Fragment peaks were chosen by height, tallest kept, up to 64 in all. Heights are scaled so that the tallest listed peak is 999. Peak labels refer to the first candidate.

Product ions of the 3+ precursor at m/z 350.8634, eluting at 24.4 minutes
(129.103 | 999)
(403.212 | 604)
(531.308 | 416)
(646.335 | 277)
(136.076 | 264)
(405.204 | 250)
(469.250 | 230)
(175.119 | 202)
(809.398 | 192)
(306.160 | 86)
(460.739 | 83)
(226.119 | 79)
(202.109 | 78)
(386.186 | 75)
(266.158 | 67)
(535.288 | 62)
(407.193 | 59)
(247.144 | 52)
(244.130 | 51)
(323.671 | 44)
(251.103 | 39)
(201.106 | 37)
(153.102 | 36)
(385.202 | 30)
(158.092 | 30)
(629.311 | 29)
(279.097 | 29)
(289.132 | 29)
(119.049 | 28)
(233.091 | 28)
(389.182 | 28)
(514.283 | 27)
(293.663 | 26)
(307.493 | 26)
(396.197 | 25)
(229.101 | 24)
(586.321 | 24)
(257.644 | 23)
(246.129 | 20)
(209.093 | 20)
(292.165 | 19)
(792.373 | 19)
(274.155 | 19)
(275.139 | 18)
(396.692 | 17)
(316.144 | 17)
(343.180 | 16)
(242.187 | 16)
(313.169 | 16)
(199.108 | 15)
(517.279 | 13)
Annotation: y1 +R = 175.12, y2 +M = 306.16, y3 +P = 403.21, y3^2+ = 202.11, y4 +K = 531.31, y4^2+ = 266.16, y5 +D = 646.34, y5^2+ = 323.67, y6 +Y = 809.40, y6^2+ = 405.20, y7^2+ +K = 469.25, y7^3+ = 313.17, b2 +IK = 242.19, y1-NH3 = 158.09, y2-NH3 = 289.13, y3-H2O = 385.20, y3-NH3 = 386.19, y4-NH3 = 514.28, y4-NH3^2+ = 257.64, y5-NH3 = 629.31, y6-NH3 = 792.37, y6-H2O^2+ = 396.20, y6-NH3^2+ = 396.69, y7-NH3^2+ = 460.74, internal PM-CO = 201.11, internal PM = 229.10, internal DK = 244.13, internal YD-CO = 251.10, internal YD = 279.10, internal KY = 292.17, internal KYD = 407.19, internal KYDK = 535.29, imm. Y = 136.08
Suggested sequence: IKYDKPMR - 0.99
PTMs: none | Precursor mass error: -0.8 ppm | Bond coverage: 7 of 7 | Species: Homo sapiens | Observed mass: 1049.568 Da | Order not fixed by the main ion series: none

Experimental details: The sample was obtained from Homo sapiens. Proteolysis was carried out with trypsin. Method used for fragmentation: HCD.